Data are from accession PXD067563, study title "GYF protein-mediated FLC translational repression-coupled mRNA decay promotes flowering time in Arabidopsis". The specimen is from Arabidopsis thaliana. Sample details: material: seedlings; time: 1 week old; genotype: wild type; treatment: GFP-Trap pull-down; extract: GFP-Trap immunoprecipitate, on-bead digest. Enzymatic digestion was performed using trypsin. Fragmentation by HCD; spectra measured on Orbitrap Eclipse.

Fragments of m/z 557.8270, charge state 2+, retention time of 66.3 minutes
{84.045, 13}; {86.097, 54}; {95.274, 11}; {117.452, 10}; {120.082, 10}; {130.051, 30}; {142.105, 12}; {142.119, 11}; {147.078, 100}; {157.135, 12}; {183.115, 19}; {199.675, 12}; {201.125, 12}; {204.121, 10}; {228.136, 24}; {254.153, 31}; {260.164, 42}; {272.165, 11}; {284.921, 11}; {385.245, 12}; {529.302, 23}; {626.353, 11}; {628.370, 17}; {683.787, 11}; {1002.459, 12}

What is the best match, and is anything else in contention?
VTALSGVLNLQ (99%)

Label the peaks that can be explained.
147.078 (y1) | 260.164 (y2) | 201.125 (b2) | 272.165 (b3) | 385.245 (b4) | 529.302 (b6) | 628.370 (b7) | 130.051 (y1-NH3) | 626.353 (y6-NH3) | 183.115 (b2-H2O) | 254.153 (b3-H2O) | 228.136 (LN internal) | 84.045 (imm. Q-NH3) | 86.097 (imm. L/I)

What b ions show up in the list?
b2, b3, b4, b6 and b7.